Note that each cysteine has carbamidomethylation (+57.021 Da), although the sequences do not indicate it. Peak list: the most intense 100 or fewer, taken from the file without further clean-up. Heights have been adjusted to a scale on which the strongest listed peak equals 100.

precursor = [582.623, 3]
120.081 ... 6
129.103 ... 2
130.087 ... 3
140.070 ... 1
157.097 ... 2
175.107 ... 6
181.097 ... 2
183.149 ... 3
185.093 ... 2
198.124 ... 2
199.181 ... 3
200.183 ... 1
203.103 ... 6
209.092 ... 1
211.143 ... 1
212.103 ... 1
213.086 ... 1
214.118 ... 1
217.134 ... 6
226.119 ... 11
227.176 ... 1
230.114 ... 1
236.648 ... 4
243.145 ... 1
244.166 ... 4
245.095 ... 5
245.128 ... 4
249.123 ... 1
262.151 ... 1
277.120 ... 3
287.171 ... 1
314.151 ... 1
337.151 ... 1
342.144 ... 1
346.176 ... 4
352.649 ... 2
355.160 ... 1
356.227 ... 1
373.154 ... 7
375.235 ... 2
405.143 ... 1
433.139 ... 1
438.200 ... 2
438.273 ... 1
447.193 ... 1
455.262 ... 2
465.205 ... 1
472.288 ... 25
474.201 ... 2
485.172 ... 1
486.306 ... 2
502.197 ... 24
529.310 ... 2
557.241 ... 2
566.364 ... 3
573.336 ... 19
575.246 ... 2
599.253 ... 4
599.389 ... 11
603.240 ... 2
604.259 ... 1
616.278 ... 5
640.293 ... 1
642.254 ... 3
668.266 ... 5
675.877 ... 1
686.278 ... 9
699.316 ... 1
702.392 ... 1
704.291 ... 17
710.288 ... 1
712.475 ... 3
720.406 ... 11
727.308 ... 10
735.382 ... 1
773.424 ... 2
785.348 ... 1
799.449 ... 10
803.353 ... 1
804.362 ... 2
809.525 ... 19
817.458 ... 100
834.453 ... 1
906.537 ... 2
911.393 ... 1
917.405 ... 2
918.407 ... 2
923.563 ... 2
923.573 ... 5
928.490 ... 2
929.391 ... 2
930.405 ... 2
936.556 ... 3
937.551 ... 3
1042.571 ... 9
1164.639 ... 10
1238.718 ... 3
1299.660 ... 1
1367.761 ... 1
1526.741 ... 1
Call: TTPM(+15.99)QEPQPFTPISR [99%]
Theoretical neutral mass: 1744.8454 Da | Share of listed intensity explained: 68% | Backbone bonds with an ion: 10 of 14 | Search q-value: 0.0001 | From protein: Eukaryotic translation initiation factor 4 gamma 3 isoform X1 (LOC113495640, A0A7E5VPR5) | Position in protein: 900-914 | Stretches of unproven order: P3-M4, P7-Q8, S14-R15
Ion assignments: 817.458 y7+; 472.288 y4+; 502.197 internal PM(+15.99)QE; 573.336 y5+; 704.291 b6+; 720.406 y6+; 226.119 internal PQ; 799.449 y7-H2O+; 727.308 internal PM(+15.99)QEPQ; 1042.571 y9+; 686.278 b6-H2O+; 373.154 internal PM(+15.99)Q; 175.107 a2+; 203.103 b2+; 120.081 immonium F; 245.095 internal PM(+15.99); 245.128 y2-NH3+; 346.176 internal PFT; 236.648 y4++; 599.253 internal PM(+15.99)QEP; 183.149 internal PI-CO; 474.201 internal TPM(+15.99)Q; 455.262 y4-NH3+; 928.490 y8-NH3+; 198.124 internal PQ-CO; 575.246 b5+; 185.093 b2-H2O+; 375.235 y3+; 557.241 b5-H2O+; 1299.660 y11+; 702.392 y6-H2O+; 211.143 internal PI; 1526.741 y13-NH3+; 249.123 internal FT; 405.143 internal M(+15.99)QE; 287.171 y5++; 262.151 y2+; 447.193 b4+; 355.160 internal QEP; 911.393 b8-H2O+; 337.151 internal QEP-H2O; 640.293 b6-CH4SO+

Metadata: Organisms in this study: Spodoptera frugiperda and Trichoplusia ni. The sample: strain: High Five; material: cells; extract: tryptic peptides, high pH reversed-phase prefractionated; method: MaxQuant Andromeda peak list, HCD FTMS. Protein digestion was performed with trypsin. Peaks come from MaxQuant's processed lists, in which most multiply charged fragments are given as 1+.